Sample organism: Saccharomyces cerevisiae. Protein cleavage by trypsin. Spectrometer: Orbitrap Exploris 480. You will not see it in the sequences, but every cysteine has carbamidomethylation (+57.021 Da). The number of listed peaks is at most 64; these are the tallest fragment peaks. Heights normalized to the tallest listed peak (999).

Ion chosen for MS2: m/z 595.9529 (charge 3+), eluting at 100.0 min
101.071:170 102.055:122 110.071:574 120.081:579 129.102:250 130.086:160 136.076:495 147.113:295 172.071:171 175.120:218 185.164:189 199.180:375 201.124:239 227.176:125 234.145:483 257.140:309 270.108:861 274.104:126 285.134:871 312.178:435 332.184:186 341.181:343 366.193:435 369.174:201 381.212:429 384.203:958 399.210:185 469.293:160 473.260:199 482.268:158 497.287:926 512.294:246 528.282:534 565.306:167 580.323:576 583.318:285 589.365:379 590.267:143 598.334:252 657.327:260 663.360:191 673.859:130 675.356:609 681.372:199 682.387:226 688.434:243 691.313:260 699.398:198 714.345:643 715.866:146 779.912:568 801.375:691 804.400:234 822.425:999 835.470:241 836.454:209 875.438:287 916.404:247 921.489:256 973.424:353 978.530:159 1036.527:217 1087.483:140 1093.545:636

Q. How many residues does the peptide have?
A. 16 amino acid residues.

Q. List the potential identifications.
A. HFVITTNGDSGEFFSK
P(correct): 99%

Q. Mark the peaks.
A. [(147.113, "y1"), (234.145, "y2"), (381.212, "y3"), (528.282, "y4"), (657.327, "y5"), (714.345, "y6"), (801.375, "y7"), (916.404, "y8"), (973.424, "y9"), (285.134, "b2"), (384.203, "b3"), (497.287, "b4"), (598.334, "b5"), (129.102, "y1-H2O"), (130.086, "y1-NH3"), (366.193, "b3-H2O"), (580.323, "b5-H2O"), (681.372, "b6-H2O"), (257.140, "a2"), (469.293, "a4"), (172.071, "int. NG"), (274.104, "int. SGE"), (102.055, "imm(E)"), (110.071, "imm(H)"), (120.081, "imm(F)")]